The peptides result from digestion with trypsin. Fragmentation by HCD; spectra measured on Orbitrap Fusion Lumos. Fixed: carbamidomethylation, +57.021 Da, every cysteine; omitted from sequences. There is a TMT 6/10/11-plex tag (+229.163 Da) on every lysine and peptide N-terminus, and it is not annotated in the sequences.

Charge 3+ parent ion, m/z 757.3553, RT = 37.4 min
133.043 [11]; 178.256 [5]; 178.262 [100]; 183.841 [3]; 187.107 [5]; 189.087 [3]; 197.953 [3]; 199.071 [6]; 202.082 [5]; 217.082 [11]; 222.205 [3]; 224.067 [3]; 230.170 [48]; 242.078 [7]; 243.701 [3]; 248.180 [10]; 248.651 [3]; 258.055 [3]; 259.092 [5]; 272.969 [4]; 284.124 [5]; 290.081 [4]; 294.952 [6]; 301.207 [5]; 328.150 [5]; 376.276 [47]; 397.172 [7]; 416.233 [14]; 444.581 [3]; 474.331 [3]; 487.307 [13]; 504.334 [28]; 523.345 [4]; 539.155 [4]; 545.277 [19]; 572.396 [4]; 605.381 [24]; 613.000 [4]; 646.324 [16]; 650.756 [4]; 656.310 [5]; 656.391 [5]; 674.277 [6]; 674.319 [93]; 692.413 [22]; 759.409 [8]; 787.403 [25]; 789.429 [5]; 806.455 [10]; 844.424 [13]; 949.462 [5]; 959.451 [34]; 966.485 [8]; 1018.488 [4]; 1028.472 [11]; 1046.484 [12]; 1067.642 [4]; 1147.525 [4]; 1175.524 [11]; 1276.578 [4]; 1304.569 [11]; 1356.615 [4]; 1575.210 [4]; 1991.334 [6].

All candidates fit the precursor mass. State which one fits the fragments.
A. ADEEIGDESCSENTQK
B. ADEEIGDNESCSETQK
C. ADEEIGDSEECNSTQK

C, i.e. ADEEIGDSEECNSTQK. Compare the matched b and y ions: 12 for A, 11 for B and 17 for C.

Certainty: 99%
Peak annotations: b4 at 674.32; whole tag at 230.17; y1 at 376.28; b7 at 959.45; y2 at 504.33; b5 at 787.40; y3 at 605.38; y4 at 692.41; b3 at 545.28; a4 at 646.32; b2 at 416.23; y2-NH3 at 487.31; b6 at 844.42; b8 at 1046.48; internal SE at 217.08; b9 at 1175.52; Imm-C(cam) at 133.04; b8-H2O at 1028.47; b10 at 1304.57; y5 at 806.46; a5 at 759.41; y6 at 966.49; internal SE-H2O at 199.07; y5-NH3 at 789.43; y6-NH3 at 949.46; b1 at 301.21; internal NS at 202.08; y9^2+ at 656.31; internal EE at 259.09; internal EC at 290.08; a9 at 1147.53; a8 at 1018.49; a10 at 1276.58; internal ST at 189.09